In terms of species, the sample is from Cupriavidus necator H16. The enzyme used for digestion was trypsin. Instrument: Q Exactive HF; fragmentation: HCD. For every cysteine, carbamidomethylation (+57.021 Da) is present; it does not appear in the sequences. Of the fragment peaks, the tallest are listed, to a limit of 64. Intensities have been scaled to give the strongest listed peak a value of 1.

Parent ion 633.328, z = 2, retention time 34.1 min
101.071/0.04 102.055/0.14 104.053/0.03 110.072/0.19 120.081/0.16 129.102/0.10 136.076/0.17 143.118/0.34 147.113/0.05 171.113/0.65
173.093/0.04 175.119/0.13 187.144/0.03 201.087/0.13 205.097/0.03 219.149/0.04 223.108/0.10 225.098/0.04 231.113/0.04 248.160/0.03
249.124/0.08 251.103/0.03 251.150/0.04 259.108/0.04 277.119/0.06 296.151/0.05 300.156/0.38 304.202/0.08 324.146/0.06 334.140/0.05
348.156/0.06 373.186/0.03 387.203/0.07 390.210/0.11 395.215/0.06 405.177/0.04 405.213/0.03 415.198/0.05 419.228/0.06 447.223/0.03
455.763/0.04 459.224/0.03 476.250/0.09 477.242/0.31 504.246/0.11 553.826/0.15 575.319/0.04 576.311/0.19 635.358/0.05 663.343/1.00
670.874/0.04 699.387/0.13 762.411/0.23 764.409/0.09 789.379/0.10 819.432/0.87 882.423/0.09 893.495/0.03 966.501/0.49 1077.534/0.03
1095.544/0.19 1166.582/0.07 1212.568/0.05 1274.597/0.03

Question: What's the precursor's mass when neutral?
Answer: Result 1264.641 Da; calc: (m/z − 1.00728) × 2.

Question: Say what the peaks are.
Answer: y1 at 175.119, y4 at 390.210, y5 at 477.242, y6 at 576.311, y7 at 663.343, y8 at 762.411, y9 at 819.432, y10 at 966.501, y11 at 1095.544, y12 at 1166.582, b2 at 171.113, b3 at 300.156, b4 at 447.223, b5 at 504.246, y4-NH3 at 373.186, y11-H2O at 1077.534, a2 at 143.118, a4 at 419.228, a5 at 476.250, AE-CO internal at 173.093, AE internal at 201.087, FG internal at 205.097, EF-CO internal at 249.124, EF-H2O internal at 259.108, EF internal at 277.119, EFG internal at 334.140, AEF internal at 348.156, AEFG internal at 405.177, imm E at 102.055, imm F at 120.081

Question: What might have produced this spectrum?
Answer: VAEFGVSVSGSAR
How sure: 99%

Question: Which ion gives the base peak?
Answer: That's y7 at m/z 663.343, in other words the last 7 residues (SVSGSAR), charge 1+.